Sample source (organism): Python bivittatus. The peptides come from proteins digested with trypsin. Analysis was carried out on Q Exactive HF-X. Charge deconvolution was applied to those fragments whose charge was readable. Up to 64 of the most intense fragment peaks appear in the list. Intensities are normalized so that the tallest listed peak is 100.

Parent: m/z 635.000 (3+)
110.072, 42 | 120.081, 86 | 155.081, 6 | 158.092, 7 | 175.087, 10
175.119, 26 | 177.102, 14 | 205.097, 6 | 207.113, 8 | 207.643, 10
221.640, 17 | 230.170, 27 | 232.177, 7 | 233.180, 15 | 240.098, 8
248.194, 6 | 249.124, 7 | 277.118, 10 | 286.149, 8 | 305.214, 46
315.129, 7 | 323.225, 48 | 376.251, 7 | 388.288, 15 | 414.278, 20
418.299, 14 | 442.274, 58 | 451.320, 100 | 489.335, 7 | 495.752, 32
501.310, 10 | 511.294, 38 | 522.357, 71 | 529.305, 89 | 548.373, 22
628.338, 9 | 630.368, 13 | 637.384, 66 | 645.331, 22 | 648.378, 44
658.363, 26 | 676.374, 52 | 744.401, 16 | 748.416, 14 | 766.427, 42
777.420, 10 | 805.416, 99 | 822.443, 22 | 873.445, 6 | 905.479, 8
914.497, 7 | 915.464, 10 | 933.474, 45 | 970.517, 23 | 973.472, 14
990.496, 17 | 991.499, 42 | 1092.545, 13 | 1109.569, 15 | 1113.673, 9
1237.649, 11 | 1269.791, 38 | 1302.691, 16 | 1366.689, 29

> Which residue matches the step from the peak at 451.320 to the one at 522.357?
A gap of 71.037 fits alanine (A), residue mass 71.037.

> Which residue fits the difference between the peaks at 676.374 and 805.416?
Observed 129.042, residue mass 129.043, matched to glutamate (E).

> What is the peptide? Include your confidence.
#1 (tmtpro)-HSFEQGFEDAK(tmtpro) [99%]

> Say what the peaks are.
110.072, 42 [imm(H)] | 120.081, 86 [imm(F)] | 155.081, 6 [n/a] | 158.092, 7 [n/a] | 175.087, 10 [n/a]
175.119, 26 [n/a] | 177.102, 14 [GF-CO internal] | 205.097, 6 [GF internal] | 207.113, 8 [n/a] | 207.643, 10 [n/a]
221.640, 17 [b1^2] | 230.170, 27 [n/a] | 232.177, 7 [n/a] | 233.180, 15 [n/a] | 240.098, 8 [n/a]
248.194, 6 [n/a] | 249.124, 7 [FE-CO internal] | 277.118, 10 [FE internal] | 286.149, 8 [n/a] | 305.214, 46 [tag ion]
315.129, 7 [EQG internal] | 323.225, 48 [n/a] | 376.251, 7 [n/a] | 388.288, 15 [n/a] | 414.278, 20 [a1]
418.299, 14 [n/a] | 442.274, 58 [b1] | 451.320, 100 [y1] | 489.335, 7 [n/a] | 495.752, 32 [b6^2]
501.310, 10 [a2] | 511.294, 38 [b2-H2O] | 522.357, 71 [y2] | 529.305, 89 [b2] | 548.373, 22 [n/a]
628.338, 9 [n/a] | 630.368, 13 [n/a] | 637.384, 66 [y3] | 645.331, 22 [n/a] | 648.378, 44 [a3]
658.363, 26 [b3-H2O] | 676.374, 52 [b3] | 744.401, 16 [n/a] | 748.416, 14 [y4-H2O] | 766.427, 42 [y4]
777.420, 10 [a4] | 805.416, 99 [b4] | 822.443, 22 [n/a] | 873.445, 6 [n/a] | 905.479, 8 [a5]
914.497, 7 [n/a] | 915.464, 10 [b5-H2O] | 933.474, 45 [b5] | 970.517, 23 [y6] | 973.472, 14 [b6-NH3]
990.496, 17 [b6] | 991.499, 42 [n/a] | 1092.545, 13 [n/a] | 1109.569, 15 [n/a] | 1113.673, 9 [n/a]
1237.649, 11 [n/a] | 1269.791, 38 [n/a] | 1302.691, 16 [n/a] | 1366.689, 29 [n/a]

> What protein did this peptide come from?
Rho guanine nucleotide exchange factor 17 (ARHGEF17, A0A9F5J5Y6), residues 461 to 471.

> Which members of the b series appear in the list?
b1, b2, b3, b4, b5 and b6.